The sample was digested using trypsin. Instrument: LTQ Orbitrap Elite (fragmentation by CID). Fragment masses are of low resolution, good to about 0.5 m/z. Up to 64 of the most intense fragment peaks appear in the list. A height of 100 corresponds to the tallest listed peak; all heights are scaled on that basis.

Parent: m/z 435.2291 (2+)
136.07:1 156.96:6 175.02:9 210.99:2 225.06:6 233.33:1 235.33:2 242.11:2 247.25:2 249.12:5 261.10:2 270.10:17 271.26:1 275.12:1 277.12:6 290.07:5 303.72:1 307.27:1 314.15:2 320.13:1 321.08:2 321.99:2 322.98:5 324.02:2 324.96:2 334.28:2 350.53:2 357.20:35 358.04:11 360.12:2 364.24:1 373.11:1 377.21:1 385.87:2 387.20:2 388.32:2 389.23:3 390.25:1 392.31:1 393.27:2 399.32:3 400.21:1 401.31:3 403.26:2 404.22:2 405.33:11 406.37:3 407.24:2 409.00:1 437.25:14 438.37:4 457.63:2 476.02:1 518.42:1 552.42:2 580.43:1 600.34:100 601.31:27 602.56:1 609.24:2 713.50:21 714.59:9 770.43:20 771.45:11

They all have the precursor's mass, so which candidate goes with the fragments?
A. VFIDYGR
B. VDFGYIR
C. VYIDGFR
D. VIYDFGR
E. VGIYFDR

E. The counts of b and y ions that match are 5 for A, 3 for B, 6 for C, 4 for D and 11 for E.

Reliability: firm, 99%
Peak assignments:
175.02	y_1
242.11	a_3
270.10	b_3
290.07	y_2
357.20	y_5++
385.87	y_6++
405.33	a_4
437.25	y_3
438.37	y_3 M+1
600.34	y_4
601.31	y_4 M+1
713.50	y_5
714.59	y_5 M+1
770.43	y_6
771.45	y_6 M+1